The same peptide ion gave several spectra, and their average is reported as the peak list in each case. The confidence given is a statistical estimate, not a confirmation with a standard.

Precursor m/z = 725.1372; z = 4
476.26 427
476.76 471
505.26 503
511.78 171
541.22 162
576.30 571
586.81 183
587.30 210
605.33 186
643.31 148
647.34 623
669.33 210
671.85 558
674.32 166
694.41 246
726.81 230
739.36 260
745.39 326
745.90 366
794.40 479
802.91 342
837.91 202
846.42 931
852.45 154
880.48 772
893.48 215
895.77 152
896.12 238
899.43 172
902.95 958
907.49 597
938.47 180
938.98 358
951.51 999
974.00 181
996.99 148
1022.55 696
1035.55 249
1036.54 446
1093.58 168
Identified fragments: y5 505.26, y6 576.30, y7 647.34, y8 794.40, y9 907.49, y10 1035.55, y11²⁺ 586.81, y13²⁺ 671.85, y14²⁺ 745.39, y15²⁺ 802.91, y16²⁺ 846.42, y17²⁺ 902.95, y18²⁺ 938.47, y19²⁺ 974.00, y26³⁺ 895.77, b6 694.41, b8 880.48, b9 951.51, b9²⁺ 476.26, b10 1022.55, b10²⁺ 511.78, b11 1093.58, y16-NH3²⁺ 837.91, int PDADAA 541.22, b9²⁺ iso1 476.76, y11²⁺ iso1 587.30, y14²⁺ iso1 745.90, y18²⁺ iso1 938.98
First choice: VLLRPDADAAALSDFGLHQLFAASTAAR
ID confidence: confident
Other candidates: none found
Modifications: none | Formula: C129H205N37O39 | Monoisotopic mass: 2896.5195 Da | Matched intensity: 82% | Bond coverage: 17 of 27 | Residues whose order the peaks leave open: V1-L2, L3-D6, A7-D8, G16-L17, S24-R28

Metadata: Species sampled: Zea mays. The fragments were produced by CID.